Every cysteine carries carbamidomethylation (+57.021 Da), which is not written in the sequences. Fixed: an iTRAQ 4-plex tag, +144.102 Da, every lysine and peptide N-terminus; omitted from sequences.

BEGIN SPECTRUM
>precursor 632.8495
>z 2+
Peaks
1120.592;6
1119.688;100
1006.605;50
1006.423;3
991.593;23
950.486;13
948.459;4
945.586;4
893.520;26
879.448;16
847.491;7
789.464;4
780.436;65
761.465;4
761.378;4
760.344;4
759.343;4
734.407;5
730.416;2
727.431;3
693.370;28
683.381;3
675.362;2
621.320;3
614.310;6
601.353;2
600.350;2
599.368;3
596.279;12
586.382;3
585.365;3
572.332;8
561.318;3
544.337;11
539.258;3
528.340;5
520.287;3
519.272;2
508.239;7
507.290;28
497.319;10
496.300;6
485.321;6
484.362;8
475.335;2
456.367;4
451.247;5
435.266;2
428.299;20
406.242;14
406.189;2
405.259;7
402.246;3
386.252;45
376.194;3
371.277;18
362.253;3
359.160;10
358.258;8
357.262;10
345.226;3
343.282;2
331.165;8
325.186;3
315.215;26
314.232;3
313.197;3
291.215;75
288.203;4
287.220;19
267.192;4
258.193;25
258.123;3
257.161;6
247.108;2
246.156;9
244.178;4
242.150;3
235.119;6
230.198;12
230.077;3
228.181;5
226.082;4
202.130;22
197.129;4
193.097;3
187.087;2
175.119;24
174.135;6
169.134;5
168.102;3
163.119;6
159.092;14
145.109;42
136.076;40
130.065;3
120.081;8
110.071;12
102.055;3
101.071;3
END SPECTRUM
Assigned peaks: 291.215 (y(1) +K), 406.242 (y(2) +D), 507.290 (y(3) +T), 693.370 (y(4) +W), 879.448 (y(5) +W), 950.486 (y(6) +A), 202.130 (b(1) +G), 315.215 (b(2) +I), 386.252 (b(3) +A), 572.332 (b(4) +W), 675.362 (y(4)-H2O), 174.135 (a(1)), 287.220 (a(2)), 358.258 (a(3)), 544.337 (a(4)), 159.092 (Imm-W), 145.109 (whole tag)
Interpretation: GIAWWTDK
Assignment confidence: firm, 99%
Lower-ranked matches: n/a
Elemental formula: C55[13C]6H89N13[15N]2O14; Calculated mass: 1263.6855 Da; Bond coverage: 7 of 7; Protein: Cell cycle control protein 50A (Tmem30a, Q8VEK0); Neutral mass: 1263.684 Da; Stretches of unproven order: none

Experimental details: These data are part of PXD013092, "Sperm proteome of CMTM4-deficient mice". Sample organism: Mus musculus. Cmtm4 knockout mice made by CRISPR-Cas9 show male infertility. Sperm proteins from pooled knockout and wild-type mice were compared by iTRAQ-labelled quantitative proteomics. The sample: material: sperm; itraq mix: Cmtm4 knockout and wild type. The protein sample was treated with trypsin for digestion. Instrument used: Q Exactive.